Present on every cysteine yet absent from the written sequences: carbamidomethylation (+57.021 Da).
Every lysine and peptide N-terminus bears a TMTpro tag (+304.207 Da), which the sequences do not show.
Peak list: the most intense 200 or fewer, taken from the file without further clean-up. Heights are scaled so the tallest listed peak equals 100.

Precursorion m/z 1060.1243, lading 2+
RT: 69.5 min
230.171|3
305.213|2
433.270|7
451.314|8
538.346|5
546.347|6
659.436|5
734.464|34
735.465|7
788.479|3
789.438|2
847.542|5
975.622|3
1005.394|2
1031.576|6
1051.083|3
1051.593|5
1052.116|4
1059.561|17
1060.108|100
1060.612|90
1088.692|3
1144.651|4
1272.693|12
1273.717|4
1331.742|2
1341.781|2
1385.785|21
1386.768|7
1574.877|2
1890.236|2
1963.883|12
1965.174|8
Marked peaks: 305.213 -> intact tag, 433.270 -> b1, 451.314 -> y1, 538.346 -> y2, 546.347 -> b2, 659.436 -> b3, 734.464 -> y4, 735.465 -> y4+i, 788.479 -> b4, 847.542 -> y5, 975.622 -> y6, 1031.576 -> b6, 1051.593 -> prec-NH3(2+), 1088.692 -> y7, 1144.651 -> b7, 1272.693 -> b8, 1385.785 -> b9
Suggested sequence: QILENELQIPVSK
Confidence in the match: confident, 99%
Modified residues: only the fixed ones
Chemical formula: C83[13C]14H165N19[15N]4O28
Monoisotopic mass: 2118.2546 Da
Precursor mass error: -9.7 ppm
Bonds covered: 10 of 12
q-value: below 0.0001
Protein match: FAS-associated factor 1 (FAF1, Q9UNN5)
Location: 127-139
Taxon: Homo sapiens
Measured neutral mass: 2118.234 Da
Order taken from the database: N5-E6, P10-V11

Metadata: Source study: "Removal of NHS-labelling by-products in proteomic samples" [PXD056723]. Species in the dataset: Homo sapiens and Bos taurus. Conditions of this sample: strain: Expi293; material: cell line tryptic peptides; treatment: Tris quench. Protein digestion was performed with trypsin. Fragmentation was carried out by HCD, with Orbitrap Ascend as the instrument.